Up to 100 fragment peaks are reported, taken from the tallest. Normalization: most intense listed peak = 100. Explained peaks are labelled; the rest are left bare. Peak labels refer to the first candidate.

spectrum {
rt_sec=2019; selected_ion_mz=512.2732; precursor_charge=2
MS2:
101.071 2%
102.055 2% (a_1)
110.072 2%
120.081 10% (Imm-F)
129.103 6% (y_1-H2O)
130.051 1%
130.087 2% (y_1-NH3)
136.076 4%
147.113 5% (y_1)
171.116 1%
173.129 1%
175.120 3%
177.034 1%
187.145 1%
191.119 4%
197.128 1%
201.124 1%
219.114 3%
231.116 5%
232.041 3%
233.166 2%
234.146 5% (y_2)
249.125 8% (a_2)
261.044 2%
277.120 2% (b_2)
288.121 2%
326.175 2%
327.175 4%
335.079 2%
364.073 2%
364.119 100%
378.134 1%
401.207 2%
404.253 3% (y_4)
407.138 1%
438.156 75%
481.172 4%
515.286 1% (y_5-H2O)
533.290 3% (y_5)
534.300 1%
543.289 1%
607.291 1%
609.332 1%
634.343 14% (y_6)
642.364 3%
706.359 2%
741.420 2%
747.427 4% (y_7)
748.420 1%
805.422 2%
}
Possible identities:
1. EFITEGISK | almost certain, 99%
Modified residues: none
Calculated monoisotopic mass: 1022.5284 Da
Bonds covered: 6 of 8
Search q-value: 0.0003
From protein: Cytochrome b termination protein 1 (CBT1, P36038)
Taxon: Saccharomyces cerevisiae
Order not fixed by the main ion series: E1-F2, G6-I7

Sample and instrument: Species sampled: Saccharomyces cerevisiae. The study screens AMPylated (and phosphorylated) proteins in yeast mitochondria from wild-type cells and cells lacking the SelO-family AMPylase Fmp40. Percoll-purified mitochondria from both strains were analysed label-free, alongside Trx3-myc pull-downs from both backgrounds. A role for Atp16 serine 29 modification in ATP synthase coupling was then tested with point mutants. Experimental condition: material: mitochondria; genotype: fmp40 deletion; method: Orbitrap Exploris 480, DDA positive mode. Protease for the digest: trypsin. The fragmentation method was HCD.